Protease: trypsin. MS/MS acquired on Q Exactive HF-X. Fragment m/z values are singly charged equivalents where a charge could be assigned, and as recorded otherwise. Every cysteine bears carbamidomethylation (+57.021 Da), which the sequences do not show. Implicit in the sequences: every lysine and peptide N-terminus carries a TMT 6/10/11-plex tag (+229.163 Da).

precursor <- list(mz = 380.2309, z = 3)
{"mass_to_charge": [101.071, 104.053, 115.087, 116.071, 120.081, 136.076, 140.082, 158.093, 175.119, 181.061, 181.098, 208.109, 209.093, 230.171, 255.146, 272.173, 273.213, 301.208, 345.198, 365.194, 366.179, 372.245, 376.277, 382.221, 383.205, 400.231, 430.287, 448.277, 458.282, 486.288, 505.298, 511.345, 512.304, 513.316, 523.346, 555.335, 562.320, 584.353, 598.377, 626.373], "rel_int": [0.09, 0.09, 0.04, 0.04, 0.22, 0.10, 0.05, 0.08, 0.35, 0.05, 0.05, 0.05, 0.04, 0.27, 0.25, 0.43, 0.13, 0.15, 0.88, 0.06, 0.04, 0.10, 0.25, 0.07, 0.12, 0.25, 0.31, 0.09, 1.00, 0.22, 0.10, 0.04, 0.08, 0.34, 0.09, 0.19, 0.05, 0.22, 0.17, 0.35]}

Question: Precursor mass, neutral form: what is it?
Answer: 1137.671 Da, which is the difference m/z − 1.00728 multiplied by 3.

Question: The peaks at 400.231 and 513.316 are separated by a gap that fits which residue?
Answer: The match is leucine or isoleucine (L/I): gap 113.085, residue mass 113.084.

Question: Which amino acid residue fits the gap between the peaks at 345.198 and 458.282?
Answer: The distance between the peaks is 113.084, which fits the residue mass of leucine or isoleucine (L/I), 113.084.

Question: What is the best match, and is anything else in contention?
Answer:
- DLPAIQPR 99%

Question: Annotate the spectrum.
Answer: b2 (458.28), b1 (345.20), y2 (272.17), b4 (626.37), y1 (175.12), y4 (513.32), a2 (430.29), cleaved tag (230.17), y2-NH3 (255.15), y3 (400.23), y5 (584.35), b3 (555.34), a4 (598.38), y3-NH3 (383.21), Q immonium (101.07), y1-NH3 (158.09), y3-H2O (382.22)

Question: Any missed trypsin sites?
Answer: There are none.

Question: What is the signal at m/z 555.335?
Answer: The m/z 555.335 peak is b3, meaning the first 3 residues (DLP), charge 1+.

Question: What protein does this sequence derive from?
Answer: Pyridoxal phosphate homeostasis protein (PLPBP, O94903), residues 34 to 41.